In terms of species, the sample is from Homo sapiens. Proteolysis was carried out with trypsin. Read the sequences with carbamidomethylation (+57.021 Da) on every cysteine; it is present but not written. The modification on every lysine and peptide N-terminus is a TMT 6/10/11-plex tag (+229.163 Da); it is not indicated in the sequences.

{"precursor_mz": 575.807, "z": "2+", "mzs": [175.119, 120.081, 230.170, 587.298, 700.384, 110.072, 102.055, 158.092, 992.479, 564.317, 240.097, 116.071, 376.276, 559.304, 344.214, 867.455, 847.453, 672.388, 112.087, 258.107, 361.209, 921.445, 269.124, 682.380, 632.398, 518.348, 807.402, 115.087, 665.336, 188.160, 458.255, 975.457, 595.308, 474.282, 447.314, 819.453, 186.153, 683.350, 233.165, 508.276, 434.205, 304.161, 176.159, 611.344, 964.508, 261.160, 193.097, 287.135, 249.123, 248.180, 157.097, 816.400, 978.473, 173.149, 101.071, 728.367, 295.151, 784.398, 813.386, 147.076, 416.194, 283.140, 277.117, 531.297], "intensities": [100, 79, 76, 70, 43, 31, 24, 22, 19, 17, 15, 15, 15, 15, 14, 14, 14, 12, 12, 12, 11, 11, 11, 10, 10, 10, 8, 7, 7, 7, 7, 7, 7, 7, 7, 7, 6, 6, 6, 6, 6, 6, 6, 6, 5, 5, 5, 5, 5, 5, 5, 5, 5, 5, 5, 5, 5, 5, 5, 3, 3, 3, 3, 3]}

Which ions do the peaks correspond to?
| m/z | ion |
|---|---|
| 175.119 | y1 +R |
| 304.161 | y2 +E |
| 564.317 | y4 +LF |
| 807.402 | y7 +GGE |
| 344.214 | b1 +N |
| 458.255 | b3 +GG |
| 587.298 | b4 +E |
| 700.384 | b5 +L |
| 847.453 | b6 +F |
| 158.092 | y1-NH3 |
| 287.135 | y2-NH3 |
| 434.205 | y3-NH3 |
| 682.380 | b5-H2O |
| 683.350 | b5-NH3 |
| 559.304 | a4 |
| 672.388 | a5 |
| 819.453 | a6 |
| 233.165 | int LF-CO |
| 249.123 | int FE-CO |
| 261.160 | int LF |
| 277.117 | int FE |
| 102.055 | immonium E |
| 112.087 | immonium R-NH3 |
| 120.081 | immonium F |
| 230.170 | tag ion |

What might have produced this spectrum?
NGGELFER
Posterior probability: 99%
Next best: none in contention

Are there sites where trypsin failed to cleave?
Count: 0.